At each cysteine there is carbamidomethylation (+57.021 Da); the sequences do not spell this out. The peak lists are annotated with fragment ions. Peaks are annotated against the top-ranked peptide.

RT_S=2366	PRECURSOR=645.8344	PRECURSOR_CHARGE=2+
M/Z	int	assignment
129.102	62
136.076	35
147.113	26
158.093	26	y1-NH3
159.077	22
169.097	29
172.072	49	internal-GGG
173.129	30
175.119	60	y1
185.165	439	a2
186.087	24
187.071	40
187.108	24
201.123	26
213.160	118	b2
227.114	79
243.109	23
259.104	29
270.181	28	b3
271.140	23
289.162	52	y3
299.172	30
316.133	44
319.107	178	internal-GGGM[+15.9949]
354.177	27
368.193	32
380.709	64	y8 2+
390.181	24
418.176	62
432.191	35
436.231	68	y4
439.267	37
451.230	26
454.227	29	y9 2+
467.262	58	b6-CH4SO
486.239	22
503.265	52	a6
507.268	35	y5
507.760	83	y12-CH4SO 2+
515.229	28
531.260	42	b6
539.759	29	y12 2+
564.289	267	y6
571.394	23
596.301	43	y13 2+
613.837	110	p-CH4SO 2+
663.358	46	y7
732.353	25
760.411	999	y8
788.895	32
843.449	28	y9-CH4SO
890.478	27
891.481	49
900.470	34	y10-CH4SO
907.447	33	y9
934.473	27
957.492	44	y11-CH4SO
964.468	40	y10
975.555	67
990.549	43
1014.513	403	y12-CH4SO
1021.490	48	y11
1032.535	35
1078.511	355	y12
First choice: VIGGGM[+15.9949]PVGAFGGR, secure, 99%
PTMs: oxidation on M6
Chemical formula: C56H91N17O16S
Matched intensity: 77%
Bond coverage: 12 of 13
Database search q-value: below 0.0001

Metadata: Species listed for the study: Sulfurospirillum multivorans and Sulfurospirillum cavolei NBRC 109482. Conditions of this sample: material: cells; extract: crude extract, short SDS gel cleanup. The proteins underwent trypsin digestion. Acquisition details: instrument Orbitrap Fusion, fragmentation HCD.